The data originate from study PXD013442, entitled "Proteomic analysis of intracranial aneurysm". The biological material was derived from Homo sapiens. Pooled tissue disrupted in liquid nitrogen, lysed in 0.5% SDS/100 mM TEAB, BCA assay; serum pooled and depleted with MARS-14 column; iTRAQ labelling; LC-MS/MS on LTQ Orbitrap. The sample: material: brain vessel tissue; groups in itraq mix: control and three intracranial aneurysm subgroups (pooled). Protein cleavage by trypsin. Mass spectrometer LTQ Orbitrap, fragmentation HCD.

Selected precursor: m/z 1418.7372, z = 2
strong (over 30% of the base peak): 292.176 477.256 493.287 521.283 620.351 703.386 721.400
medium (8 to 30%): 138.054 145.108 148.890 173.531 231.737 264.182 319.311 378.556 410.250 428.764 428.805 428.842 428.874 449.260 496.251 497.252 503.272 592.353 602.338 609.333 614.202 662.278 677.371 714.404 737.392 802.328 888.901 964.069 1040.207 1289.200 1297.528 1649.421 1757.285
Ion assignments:
521.283 b3
620.351 b4
703.386 b5-H2O
721.400 b5
292.176 b1
493.287 a3
503.272 b3-H2O
592.353 a4
264.182 a1
145.108 intact tag
496.251 y4
602.338 b4-H2O
609.333 y5
737.392 y6
Best candidate: [iTRAQ4plex]-FTQVTPTSLSAQWTPPNVQLTGYR
Confidence: 0.90
Formula: C126[13C]3H198N33[15N]O38
Explained intensity: 54%
Bond coverage: 7 of 23
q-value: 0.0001
Protein match: Fibronectin (FN1, P02751)
Position in protein: 1821-1844